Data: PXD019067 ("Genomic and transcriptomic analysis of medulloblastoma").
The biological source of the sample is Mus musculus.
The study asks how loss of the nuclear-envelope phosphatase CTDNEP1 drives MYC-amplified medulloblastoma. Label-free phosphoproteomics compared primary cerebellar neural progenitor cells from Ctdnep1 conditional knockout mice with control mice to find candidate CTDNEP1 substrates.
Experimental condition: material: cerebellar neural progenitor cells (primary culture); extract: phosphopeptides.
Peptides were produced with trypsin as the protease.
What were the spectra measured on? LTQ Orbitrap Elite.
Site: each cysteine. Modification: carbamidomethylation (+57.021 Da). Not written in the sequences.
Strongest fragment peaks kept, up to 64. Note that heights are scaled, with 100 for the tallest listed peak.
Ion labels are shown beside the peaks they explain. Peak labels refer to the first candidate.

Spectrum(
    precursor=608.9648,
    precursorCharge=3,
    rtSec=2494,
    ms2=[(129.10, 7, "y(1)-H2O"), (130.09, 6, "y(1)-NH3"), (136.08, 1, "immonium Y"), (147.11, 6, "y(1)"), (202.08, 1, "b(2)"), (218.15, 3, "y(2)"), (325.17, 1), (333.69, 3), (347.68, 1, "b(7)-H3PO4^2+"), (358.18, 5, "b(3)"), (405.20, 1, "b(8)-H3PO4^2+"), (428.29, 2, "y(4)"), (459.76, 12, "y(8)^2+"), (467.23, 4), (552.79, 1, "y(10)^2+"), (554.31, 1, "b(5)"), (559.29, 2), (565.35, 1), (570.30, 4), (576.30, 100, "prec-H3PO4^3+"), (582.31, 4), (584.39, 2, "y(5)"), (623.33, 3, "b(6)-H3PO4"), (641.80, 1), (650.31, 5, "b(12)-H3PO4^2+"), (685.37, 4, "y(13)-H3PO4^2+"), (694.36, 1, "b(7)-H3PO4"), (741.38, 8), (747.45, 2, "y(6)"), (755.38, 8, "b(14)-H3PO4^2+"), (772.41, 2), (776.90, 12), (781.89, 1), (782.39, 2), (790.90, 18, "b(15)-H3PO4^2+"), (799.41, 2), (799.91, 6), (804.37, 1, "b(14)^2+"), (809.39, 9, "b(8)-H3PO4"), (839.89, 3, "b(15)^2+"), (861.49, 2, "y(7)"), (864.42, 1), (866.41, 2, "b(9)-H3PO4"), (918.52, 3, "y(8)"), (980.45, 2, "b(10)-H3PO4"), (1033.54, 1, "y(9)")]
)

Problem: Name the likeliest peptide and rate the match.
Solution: SNRPVS(+79.97)ADGNYRPLAK (confidence 0.99)

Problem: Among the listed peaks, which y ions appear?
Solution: y1, y2, y4, y5, y6, y7, y8, y9 and y10.

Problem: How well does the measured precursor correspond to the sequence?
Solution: The theoretical value, m/z 608.9633, yields a relative error of +2.5 ppm.

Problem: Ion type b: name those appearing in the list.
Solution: b2, b3, b5, b14 and b15.

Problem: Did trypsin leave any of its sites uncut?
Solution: Missed cleavages: none.